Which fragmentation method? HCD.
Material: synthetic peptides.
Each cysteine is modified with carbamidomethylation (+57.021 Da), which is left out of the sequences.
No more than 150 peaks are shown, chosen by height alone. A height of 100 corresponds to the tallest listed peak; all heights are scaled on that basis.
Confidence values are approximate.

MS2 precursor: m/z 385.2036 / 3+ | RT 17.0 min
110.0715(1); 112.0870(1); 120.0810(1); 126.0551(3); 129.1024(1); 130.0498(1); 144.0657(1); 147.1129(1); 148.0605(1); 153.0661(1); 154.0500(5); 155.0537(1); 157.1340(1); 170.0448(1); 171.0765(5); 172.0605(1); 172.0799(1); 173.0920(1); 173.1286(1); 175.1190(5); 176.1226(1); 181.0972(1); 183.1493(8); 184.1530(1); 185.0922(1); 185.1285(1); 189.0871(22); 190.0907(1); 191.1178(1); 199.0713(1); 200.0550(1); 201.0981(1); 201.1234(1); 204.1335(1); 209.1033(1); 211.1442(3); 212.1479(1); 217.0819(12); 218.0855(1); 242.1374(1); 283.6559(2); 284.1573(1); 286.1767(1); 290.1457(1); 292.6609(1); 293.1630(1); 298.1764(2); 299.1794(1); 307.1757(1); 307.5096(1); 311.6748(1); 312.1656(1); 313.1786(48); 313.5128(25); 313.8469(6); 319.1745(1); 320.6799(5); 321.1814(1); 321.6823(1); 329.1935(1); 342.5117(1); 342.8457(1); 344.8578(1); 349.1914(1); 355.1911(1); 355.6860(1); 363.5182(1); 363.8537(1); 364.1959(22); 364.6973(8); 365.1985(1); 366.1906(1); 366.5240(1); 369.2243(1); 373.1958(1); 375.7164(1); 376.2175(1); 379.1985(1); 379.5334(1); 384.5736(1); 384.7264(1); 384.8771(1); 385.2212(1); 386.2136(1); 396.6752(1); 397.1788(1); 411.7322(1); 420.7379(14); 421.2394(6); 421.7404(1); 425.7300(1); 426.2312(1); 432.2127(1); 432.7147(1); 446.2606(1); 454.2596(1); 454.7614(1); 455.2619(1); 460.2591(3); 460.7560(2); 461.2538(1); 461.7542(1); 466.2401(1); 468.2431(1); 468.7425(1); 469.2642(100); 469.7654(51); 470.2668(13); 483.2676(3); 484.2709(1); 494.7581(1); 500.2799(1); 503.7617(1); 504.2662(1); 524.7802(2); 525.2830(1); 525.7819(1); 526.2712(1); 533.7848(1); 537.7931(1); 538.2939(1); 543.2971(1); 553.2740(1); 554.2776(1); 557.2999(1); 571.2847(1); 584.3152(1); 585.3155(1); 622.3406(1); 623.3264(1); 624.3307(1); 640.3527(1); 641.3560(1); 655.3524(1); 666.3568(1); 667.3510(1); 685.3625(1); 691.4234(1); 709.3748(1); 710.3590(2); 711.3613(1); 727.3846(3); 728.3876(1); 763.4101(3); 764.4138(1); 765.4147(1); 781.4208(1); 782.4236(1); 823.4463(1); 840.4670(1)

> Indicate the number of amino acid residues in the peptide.
Residue count: 10.

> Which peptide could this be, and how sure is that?
SEPISPPRDR 0.99

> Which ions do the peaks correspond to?
469.2642 y8 2+, 469.7654 y8 2+ isotope, 313.1786 y8 3+, 313.5128 y8 3+ isotope, 189.0871 a2, 364.1959 y6 2+, 420.7379 y7 2+, 470.2668 y8 2+ 2nd isotope, 217.0819 b2, 364.6973 y6 2+ isotope, 183.1493 int(PI-CO), 421.2394 y7 2+ isotope, 313.8469 y8 3+ 2nd isotope, 175.1190 y1, 320.6799 y5 2+, 460.2591 y8-H2O 2+, 211.1442 int(PI), 727.3846 y6, 524.7802 y9-H2O 2+, 710.3590 y6-NH3, 298.1764 int(PIS), 190.0907 a2 isotope, 525.2830 y9-H2O 2+ isotope, 640.3527 y5, 321.1814 y5 2+ isotope, 365.1985 y6 2+ 2nd isotope, 421.7404 y7 2+ 2nd isotope, 709.3748 y6-H2O, 218.0855 b2 isotope, 623.3264 y5-NH3, 728.3876 y6 isotope, 312.1656 y5-NH3 2+, 711.3613 y6-NH3 isotope, 184.1530 int(PI-CO) isotope, 199.0713 b2-H2O, 201.1234 int(IS), 641.3560 y5 isotope, 622.3406 y5-H2O, 525.7819 y9-H2O 2+ 2nd isotope, 466.2401 int(PPRD), 526.2712 y4-NH3, 840.4670 y7, 355.1911 y6-H2O 2+, 379.1985 precursor-H2O 3+, 543.2971 y4, 212.1479 int(PI) isotope, 411.7322 y7-H2O 2+, 299.1794 int(PIS) isotope, 533.7848 y9 2+, 290.1457 y2, 112.0870 imm. R-NH3, 176.1226 y1 isotope, 321.6823 y5 2+ 2nd isotope, 355.6860 y6-NH3 2+, 311.6748 y5-H2O 2+, 823.4463 y7-NH3, 624.3307 y5-NH3 isotope, 173.1286 int(IS-CO), 379.5334 precursor-H2O 3+ isotope, 185.0922 int(SP)